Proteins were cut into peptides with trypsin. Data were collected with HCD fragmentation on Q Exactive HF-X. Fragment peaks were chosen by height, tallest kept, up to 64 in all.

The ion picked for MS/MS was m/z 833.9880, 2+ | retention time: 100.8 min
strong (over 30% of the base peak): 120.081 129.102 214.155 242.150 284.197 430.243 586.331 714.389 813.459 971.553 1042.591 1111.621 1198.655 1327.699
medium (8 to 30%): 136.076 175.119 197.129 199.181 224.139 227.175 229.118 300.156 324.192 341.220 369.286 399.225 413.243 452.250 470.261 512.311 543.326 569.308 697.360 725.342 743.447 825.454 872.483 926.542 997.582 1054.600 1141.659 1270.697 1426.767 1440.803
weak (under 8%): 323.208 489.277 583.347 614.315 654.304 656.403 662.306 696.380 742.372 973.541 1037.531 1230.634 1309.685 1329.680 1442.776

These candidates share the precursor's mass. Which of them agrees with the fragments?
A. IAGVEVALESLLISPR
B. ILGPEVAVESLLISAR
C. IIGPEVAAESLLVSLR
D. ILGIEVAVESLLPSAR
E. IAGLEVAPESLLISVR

D, peptide ILGIEVAVESLLPSAR. b and y ions matched to peaks: 4 for A, 4 for B, 4 for C, 13 for D and 3 for E.

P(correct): 99%
Marked peaks: 175.119 y1, 199.181 a2, 227.175 b2, 284.197 b3, 300.156 int(GIE), 399.225 int(GIEV), 413.243 int(LGIE), 430.243 y4, 543.326 y5, 656.403 y6, 743.447 y7, 872.483 y8, 971.553 y9, 1042.591 y10, 1141.659 y11, 1270.697 y12, 1440.803 y14